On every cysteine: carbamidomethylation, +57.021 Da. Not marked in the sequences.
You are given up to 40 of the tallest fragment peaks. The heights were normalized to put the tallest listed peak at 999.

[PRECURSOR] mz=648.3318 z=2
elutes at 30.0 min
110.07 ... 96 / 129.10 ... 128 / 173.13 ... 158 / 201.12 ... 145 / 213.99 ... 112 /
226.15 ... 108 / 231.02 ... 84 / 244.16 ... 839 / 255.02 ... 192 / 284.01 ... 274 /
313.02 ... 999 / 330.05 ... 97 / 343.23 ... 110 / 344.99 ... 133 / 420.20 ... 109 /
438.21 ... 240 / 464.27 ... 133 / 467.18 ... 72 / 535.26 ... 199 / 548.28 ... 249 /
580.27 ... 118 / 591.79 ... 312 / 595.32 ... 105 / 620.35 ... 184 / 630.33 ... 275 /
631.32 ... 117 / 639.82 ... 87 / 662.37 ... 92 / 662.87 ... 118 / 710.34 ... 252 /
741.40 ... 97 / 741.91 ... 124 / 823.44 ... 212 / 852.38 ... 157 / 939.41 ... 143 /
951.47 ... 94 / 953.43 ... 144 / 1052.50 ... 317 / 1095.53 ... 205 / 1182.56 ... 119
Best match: LSGSQIDDHVPK
How sure: 99%
Modified residues: none
Chemical formula: C55H90N16O20
Calculated mass: 1294.6517 Da
Matched intensity: 47%
From protein: Dihydropyrimidinase-related protein 5 (DPYSL5, Q9BPU6)
Position in protein: 535-546
Taxon: Homo sapiens
Neutral mass: 1294.649 Da
What each peak is: 244.16 -> y_2+ | 343.23 -> y_3+ | 595.32 -> y_5+ | 710.34 -> y_6+ | 823.44 -> y_7+ | 951.47 -> y_8+ | 1095.53 -> y_10+ | 548.28 -> y_10++ | 1182.56 -> y_11+ | 591.79 -> y_11++ | 201.12 -> b_2+ | 953.43 -> b_9+ | 1052.50 -> b_10+ | 129.10 -> y_1-H2O+ | 226.15 -> y_2-H2O+ | 173.13 -> a_2+ | 639.82 -> prec-NH3++ | 110.07 -> immonium H

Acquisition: The sample was sourced from Homo sapiens. The data were collected using HCD fragmentation.